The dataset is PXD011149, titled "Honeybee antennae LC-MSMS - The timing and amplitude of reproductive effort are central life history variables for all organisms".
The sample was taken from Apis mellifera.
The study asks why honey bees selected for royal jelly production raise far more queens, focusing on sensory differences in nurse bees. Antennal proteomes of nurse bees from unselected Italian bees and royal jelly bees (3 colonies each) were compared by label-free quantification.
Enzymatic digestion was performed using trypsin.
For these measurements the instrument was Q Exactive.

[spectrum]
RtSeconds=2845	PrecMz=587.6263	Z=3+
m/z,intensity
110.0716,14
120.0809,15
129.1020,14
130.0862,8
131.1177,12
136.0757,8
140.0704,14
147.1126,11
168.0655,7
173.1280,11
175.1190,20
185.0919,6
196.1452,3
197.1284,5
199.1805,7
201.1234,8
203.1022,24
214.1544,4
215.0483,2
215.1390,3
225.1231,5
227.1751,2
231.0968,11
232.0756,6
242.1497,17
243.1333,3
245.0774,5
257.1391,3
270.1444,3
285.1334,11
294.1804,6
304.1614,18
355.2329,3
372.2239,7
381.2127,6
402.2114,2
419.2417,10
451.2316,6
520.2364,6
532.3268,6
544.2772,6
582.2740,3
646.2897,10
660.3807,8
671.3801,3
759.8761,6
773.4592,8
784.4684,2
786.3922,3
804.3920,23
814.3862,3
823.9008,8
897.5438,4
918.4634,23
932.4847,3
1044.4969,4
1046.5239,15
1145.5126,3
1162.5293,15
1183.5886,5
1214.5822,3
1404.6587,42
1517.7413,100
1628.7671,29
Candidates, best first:
* TETVFHNKPYYSFK (0.99)
Precursor mass error: +0.1 ppm; Explained intensity: 26%; Bonds covered: 9 of 13; Source protein: Carboxylic ester hydrolase (LOC409173, A0A7M7R6Q8); Organism: Apis mellifera; Neutral mass: 1759.857 Da; Residues whose order the peaks leave open: T1-E2, T3-F5, P9-Y10
Annotation: immonium H 110.0716 | immonium F 120.0809 | y1-18 129.1020 | y1-17 130.0862 | immonium Y 136.0757 | y1 147.1126 | a2 203.1022 | b2 231.0968 | y2 294.1804 | y3 381.2127 | y4 544.2772 | y6 804.3920 | y7 932.4847 | y8 1046.5239 | y9 1183.5886